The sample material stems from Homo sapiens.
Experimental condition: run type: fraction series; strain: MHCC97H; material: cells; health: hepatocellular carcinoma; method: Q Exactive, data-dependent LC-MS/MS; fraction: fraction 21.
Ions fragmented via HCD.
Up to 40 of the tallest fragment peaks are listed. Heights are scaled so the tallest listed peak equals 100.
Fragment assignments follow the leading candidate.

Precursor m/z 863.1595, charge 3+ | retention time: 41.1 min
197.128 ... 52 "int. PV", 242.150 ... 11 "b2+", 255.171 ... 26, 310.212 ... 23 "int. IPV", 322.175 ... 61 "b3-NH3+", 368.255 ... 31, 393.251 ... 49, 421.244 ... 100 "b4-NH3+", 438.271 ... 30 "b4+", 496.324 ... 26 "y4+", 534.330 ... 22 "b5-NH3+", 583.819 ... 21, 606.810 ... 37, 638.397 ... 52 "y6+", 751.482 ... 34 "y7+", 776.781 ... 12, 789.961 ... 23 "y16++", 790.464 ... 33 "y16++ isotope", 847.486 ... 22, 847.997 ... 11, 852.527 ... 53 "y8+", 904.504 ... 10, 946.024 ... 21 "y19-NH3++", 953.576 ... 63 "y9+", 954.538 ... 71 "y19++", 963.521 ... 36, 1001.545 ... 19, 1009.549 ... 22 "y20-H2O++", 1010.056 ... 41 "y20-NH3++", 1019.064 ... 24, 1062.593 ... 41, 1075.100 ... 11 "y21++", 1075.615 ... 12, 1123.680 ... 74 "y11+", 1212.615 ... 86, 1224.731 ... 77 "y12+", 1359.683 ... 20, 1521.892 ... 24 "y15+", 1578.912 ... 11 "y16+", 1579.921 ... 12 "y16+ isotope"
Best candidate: QIPVLQTNNGPSLTGLTTIAAHLVK picked at isotope +1
Confidence in the match: fairly high
Mods: none
Calculated mass: 2585.4541 Da
Intensity explained: 67%
Species: Homo sapiens
Residues the ladder does not order: Q1-I2, P3-V4, L5-Q6, T7-N9, P11-L13, G15-L16, H22-K25